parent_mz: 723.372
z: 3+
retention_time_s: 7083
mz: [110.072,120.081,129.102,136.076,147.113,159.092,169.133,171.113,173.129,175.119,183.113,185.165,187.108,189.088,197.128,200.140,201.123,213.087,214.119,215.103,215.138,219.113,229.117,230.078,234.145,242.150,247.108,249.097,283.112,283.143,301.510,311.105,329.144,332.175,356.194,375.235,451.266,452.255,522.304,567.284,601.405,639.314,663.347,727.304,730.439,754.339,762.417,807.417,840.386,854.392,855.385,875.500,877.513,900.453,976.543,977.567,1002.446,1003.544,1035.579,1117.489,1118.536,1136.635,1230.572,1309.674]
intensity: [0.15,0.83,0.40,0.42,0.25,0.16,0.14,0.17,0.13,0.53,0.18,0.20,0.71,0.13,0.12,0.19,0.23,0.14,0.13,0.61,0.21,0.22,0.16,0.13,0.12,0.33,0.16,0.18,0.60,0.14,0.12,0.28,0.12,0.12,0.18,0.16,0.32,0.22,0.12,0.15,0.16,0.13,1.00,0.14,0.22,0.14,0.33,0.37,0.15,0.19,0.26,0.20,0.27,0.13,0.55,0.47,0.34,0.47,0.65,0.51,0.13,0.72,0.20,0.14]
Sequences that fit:
  GKELAEM[+15.9949]GNFVTLVPDLYR | 90%
Chemical formula: C97H154N24O30S | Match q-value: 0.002 | Protein: Dienelactone hydrolase domain-containing protein (DPMN_126088, A0A9D4JTM3) | Residues the ladder does not order: G1-V11, P15-D16, L17-Y18
Matched peaks: 120.081 imm F, 136.076 imm Y, 175.119 y1, 332.175 y5++, 451.266 y3, 663.347 y5, 762.417 y6, 875.500 y7, 976.543 y8

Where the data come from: The sample comes from Dreissena rostriformis bugensis. Recorded for this sample: material: digestive gland. Digest: trypsin. MS/MS acquired on Q Exactive HF-X.